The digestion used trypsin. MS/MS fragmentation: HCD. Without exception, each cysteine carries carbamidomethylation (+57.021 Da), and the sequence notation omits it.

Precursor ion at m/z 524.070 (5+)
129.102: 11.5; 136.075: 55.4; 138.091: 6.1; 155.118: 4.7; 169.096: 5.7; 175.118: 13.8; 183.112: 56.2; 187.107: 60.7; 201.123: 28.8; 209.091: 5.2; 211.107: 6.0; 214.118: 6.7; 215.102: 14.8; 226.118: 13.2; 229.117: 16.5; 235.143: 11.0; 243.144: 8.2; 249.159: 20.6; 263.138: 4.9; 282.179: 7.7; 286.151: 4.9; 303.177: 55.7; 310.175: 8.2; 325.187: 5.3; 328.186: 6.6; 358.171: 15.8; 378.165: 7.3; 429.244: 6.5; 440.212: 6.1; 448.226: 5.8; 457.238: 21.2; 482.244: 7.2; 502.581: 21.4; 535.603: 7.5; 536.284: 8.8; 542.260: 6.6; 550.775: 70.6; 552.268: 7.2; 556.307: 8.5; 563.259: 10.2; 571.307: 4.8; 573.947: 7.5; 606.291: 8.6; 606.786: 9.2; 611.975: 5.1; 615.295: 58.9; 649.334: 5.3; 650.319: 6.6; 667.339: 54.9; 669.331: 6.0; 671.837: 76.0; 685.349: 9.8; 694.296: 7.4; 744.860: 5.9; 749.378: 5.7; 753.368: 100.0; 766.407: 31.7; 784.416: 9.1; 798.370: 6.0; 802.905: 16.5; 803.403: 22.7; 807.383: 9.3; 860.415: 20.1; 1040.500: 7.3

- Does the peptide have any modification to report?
  No modification to report.

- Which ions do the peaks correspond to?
  175.12 [y1 +R] | 303.18 [y2 +Q] | 563.26 [y4 +ME] | 694.30 [y5 +M] | 807.38 [y6 +L] | 482.24 [y7^2 +R] | 550.78 [y8^2 +H] | 615.30 [y9^2 +E] | 671.84 [y10^2 +I] | 448.23 [y10^3] | 753.37 [y11^2 +Y] | 502.58 [y11^3] | 802.91 [y12^2 +V] | 535.60 [y12^3] | 860.42 [y13^2 +D] | 573.95 [y13^3] | 229.12 [b2 +EV] | 328.19 [b3 +V] | 685.35 [b6 +NKD] | 784.42 [b7 +V] | 556.31 [b10^2 +LDV] | 286.15 [y2-NH3] | 542.26 [y8-NH3^2] | 606.29 [y9-H2O^2] | 606.79 [y9-NH3^2] | 744.86 [y11-NH3^2] | 211.11 [b2-H2O] | 310.18 [b3-H2O] | 667.34 [b6-H2O] | 766.41 [b7-H2O] | 201.12 [a2] | 187.11 [internal DV-CO] | 214.12 [internal VN] | 215.10 [internal DV] | 235.14 [internal VY-CO] | 243.14 [internal NK] | 263.14 [internal VY] | 358.17 [internal NKD] | 378.17 [internal DVY] | 457.24 [internal VNKD] | 136.08 [immonium Y] | 803.40 [y12^2 13C]

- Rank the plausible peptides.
  EVVNKDVLDVYIEHRLMMEQR
ID confidence: confident

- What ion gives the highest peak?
  At m/z 753.368 the ion is y11^2, which denotes the last 11 residues (YIEHRLMMEQR), charge 2+.

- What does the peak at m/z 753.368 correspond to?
  m/z 753.368 is labelled y11^2, which refers to the last 11 residues (YIEHRLMMEQR), charge 2+.

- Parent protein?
  DNA replication licensing factor MCM7 (MCM7, P33993), residues 92 to 112.

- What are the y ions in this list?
  y1, y2, y4, y5, y6, y7, y8, y9, y10, y11, y12 and y13.